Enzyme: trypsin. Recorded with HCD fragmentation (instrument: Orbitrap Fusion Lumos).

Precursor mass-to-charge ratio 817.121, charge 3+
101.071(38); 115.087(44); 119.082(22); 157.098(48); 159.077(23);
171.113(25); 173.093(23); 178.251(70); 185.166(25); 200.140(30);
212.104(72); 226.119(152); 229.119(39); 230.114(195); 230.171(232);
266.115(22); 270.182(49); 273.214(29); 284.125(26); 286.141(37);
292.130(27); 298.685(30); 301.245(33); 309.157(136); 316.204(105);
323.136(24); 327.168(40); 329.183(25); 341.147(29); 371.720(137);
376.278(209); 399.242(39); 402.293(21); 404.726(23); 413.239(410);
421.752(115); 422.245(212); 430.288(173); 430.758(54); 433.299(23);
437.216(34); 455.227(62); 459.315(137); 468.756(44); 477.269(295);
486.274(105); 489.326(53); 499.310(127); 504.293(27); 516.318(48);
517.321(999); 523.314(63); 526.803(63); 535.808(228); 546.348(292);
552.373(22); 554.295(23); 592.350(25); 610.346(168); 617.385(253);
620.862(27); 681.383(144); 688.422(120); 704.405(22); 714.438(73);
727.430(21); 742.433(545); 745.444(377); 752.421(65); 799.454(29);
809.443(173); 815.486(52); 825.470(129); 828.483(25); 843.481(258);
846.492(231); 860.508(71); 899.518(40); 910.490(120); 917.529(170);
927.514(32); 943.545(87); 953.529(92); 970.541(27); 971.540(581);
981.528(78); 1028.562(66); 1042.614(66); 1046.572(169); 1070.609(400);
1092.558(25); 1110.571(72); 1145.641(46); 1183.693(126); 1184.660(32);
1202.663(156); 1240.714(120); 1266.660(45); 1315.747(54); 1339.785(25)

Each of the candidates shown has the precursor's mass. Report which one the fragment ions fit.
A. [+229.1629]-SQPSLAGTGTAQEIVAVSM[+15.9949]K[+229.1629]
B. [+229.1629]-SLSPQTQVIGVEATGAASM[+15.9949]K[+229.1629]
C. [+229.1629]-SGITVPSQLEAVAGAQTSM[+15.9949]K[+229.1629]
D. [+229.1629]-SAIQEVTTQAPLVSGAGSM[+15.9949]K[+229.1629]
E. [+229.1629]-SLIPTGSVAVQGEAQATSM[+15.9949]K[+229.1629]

Chosen: B ([+229.1629]-SLSPQTQVIGVEATGAASM[+15.9949]K[+229.1629]). b and y ions with a match: 6 for A, 19 for B, 4 for C, 4 for D and 8 for E.

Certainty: 99%
Assigned peaks: 517.32 b3; 971.54 b7; 742.43 b5; 1070.61 b8; 745.44 y6-CH4SO; 546.35 y3-CH4SO; 843.48 b6; 617.39 y4-CH4SO; 230.17 tag ion; 846.49 y7-CH4SO; 376.28 y1; 230.11 internal QT; 430.29 b2; 809.44 y6; 917.53 y8-CH4SO; 1046.57 y9-CH4SO; 610.35 y3; 1202.66 y11-CH4SO; 226.12 internal PQ; 681.38 y4; 459.32 y2-CH4SO; 309.16 internal PQT-H2O; 825.47 b6-H2O; 499.31 b3-H2O; 1183.69 b9; 688.42 y5-CH4SO; 1240.71 b10; 910.49 y7; 953.53 b7-H2O; 943.55 a7; 981.53 y8; 714.44 a5; 1110.57 y9; 212.10 internal QT-H2O; 1042.61 a8; 752.42 y5; 523.31 y2; 455.23 internal PQTQ; 1315.75 y12-CH4SO; 489.33 a3; 815.49 a6; 270.18 internal VIG; 157.10 internal GV; 1145.64 y10-CH4SO; 1266.66 y11; 327.17 internal PQT; 229.12 internal VE; 101.07 Q immonium; 286.14 internal GVE; 171.11 internal IG; 1092.56 y9-H2O; 1339.79 b11; 329.18 internal TQV; 159.08 internal TG; 173.09 internal AT; 554.30 internal PQTQV; 402.29 a2